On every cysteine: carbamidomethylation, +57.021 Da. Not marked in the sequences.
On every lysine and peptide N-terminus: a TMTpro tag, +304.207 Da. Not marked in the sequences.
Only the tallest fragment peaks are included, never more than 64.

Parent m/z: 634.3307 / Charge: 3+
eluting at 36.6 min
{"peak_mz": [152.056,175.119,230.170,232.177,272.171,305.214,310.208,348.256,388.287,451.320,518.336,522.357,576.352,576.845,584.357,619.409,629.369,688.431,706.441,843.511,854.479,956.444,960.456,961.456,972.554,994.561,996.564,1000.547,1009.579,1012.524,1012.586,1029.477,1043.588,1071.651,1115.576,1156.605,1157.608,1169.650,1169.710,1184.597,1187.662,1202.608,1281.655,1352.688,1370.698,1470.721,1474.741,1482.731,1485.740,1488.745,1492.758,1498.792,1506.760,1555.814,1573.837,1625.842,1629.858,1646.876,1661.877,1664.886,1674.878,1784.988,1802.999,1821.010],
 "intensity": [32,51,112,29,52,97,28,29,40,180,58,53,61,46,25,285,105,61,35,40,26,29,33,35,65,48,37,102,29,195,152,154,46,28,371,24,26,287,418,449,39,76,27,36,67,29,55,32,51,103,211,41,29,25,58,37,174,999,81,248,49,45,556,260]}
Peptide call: GRQPGAEDS(ph)PAK
Confidence: confident, 99%
Molecular formula: C65[13C]14H132N19[15N]4O28P; Precursor error: +0.1 ppm; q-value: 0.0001; Organism: Mus musculus; Measured neutral mass: 1899.970 Da; Residues whose order the peaks leave open: G1-R2, Q3-E7
Peak annotations:
1184.597	b9-H3PO4
1115.576	b8
619.409	y3
451.320	y1
629.369	b3-NH3
1000.547	b7
305.214	cleaved tag
972.554	a7
688.431	y4-H3PO4
518.336	b2
522.357	y2
1352.688	b11-H3PO4
310.208	y3++
1281.655	b10-H3PO4
1157.608	y9-H3PO4
854.479	b6-NH3

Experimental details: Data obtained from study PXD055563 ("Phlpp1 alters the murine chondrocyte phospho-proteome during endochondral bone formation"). In terms of species, the sample is from Mus musculus. Sample details: material: chondrocytes; extract: phosphopeptide enriched (Fe-NTA); fraction: 05. The digestion used trypsin. The measurements were made on Orbitrap Fusion Lumos.